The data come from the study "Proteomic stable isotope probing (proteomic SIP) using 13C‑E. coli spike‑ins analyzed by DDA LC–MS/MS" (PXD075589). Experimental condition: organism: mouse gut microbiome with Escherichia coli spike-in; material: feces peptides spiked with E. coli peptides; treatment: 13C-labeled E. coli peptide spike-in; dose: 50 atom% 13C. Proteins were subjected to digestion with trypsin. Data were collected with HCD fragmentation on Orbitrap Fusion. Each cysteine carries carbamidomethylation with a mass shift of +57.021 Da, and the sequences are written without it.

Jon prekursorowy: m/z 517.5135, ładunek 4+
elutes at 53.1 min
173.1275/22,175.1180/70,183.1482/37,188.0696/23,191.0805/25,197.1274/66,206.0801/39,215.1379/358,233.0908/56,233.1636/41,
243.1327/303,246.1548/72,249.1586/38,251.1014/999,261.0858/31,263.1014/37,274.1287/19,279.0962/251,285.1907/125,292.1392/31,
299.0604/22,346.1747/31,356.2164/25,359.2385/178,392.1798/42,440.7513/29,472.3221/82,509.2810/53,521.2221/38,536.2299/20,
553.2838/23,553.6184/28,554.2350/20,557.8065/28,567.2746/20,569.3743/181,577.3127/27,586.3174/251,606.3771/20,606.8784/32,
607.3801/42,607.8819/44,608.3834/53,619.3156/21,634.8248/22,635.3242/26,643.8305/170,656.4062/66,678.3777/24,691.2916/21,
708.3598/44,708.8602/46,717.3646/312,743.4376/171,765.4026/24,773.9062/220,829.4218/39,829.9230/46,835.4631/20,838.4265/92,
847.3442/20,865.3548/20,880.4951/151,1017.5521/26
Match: DYIEIFDGPHHSSPLIAR
Certainty: very strong
Calculated monoisotopic mass: 2066.0221 Da; Mass error: +1.3 ppm; Matched intensity: 84%; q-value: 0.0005; Order not shown by the fragments: D1-Y2
Matched peaks:
251.1014  a2
215.1379  int IE-28
717.3646  y13^2
243.1327  int IE
279.0962  b2
586.3174  y11^2
773.9062  y14^2
569.3743  y5
359.2385  y3
743.4376  y7
643.8305  y12^2
880.4951  y8
285.1907  y5^2
838.4265  y15^2
472.3221  y4
246.1548  y2
175.1180  y1
656.4062  y6
509.2810  y9^2
708.8602  y13-18^2+i
829.9230  y15-18^2+i
708.3598  y13-18^2
392.1798  b3
829.4218  y15-18^2
521.2221  b4
263.1014  int FD
292.1392  int GPH
261.0858  b2-18
440.7513  y8^2
557.8065  y10^2
577.3127  y11-18^2
1017.5521  y9
635.3242  y12-18^2+i
356.2164  int IEI
634.8248  y12-18^2